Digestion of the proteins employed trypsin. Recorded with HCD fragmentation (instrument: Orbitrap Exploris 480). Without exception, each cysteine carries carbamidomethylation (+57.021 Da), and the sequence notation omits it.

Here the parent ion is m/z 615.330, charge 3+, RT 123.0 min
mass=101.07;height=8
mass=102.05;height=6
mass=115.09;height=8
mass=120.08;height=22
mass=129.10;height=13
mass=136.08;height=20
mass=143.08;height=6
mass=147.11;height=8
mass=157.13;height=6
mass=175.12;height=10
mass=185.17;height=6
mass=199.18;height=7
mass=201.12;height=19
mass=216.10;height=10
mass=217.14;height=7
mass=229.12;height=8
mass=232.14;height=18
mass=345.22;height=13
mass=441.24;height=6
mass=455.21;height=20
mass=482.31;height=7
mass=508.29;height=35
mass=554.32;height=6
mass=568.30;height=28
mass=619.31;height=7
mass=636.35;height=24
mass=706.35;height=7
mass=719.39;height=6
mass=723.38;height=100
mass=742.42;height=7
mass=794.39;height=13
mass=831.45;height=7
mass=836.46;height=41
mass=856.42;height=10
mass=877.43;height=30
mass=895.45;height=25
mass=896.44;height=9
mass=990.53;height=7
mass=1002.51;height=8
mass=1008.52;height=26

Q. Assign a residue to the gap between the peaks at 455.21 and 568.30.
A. The interval measures 113.09 and matches leucine or isoleucine (L/I), residue mass 113.08.

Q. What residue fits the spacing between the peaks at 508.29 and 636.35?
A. The match is glutamine (Q): gap 128.06, residue mass 128.06.

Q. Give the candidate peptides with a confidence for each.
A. LPDEIPETLISQYLGR - 0.99

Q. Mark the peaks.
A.
101.07  immonium Q
102.05  immonium E
136.08  immonium Y
175.12  y1
201.12  internal IS
216.10  internal SQ
232.14  y2
345.22  y3
455.21  b4
508.29  y4
554.32  internal PETLI
568.30  b5
636.35  y5
706.35  y6-17
723.38  y6
794.39  b7
836.46  y7
877.43  b8-18
895.45  b8
1008.52  b9

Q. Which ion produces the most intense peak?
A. The ion observed at m/z 723.38 is y6. It represents the last 6 residues (SQYLGR), charge 1+.

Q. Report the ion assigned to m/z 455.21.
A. The peak at m/z 455.21 belongs to b4, i.e. the first 4 residues (LPDE), charge 1+.

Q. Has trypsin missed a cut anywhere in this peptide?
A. Zero missed sites.